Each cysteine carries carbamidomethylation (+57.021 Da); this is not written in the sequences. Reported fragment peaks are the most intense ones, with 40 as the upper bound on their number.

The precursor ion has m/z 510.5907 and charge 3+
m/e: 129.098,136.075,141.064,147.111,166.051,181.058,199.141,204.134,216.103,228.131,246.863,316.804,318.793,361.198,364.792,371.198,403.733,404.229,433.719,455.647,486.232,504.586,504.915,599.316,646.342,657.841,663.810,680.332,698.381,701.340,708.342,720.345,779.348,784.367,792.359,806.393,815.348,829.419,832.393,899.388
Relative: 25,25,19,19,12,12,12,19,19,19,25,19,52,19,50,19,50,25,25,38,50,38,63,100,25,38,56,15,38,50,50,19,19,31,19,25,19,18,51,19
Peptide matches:
1) TNEDKIMVLDSHK (confidence 99%)
Mass error: -3.4 ppm; Matched intensity: 40%; Order not fixed by the main ion series: T1-N2, E3-I6, S11-H12
Assigned peaks: y1+ at 147.11, y3+ at 371.20, y4+ at 486.23, parent-H2O+++ at 504.59, parent-NH3+++ at 504.92, y5+ at 599.32, y11++ at 657.84, y6+ at 698.38, b6+ at 701.34, b7-NH3+ at 815.35, y7+ at 829.42, b7+ at 832.39

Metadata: The sample analysed here came from Actinidia chinensis. Sample conditions: material: extracellular vesicles from pollen; treatment: germinated pollen; medium: germination medium (10% sucrose, boric acid, calcium nitrate). Protease used: trypsin. Data were collected on TripleTOF 6600.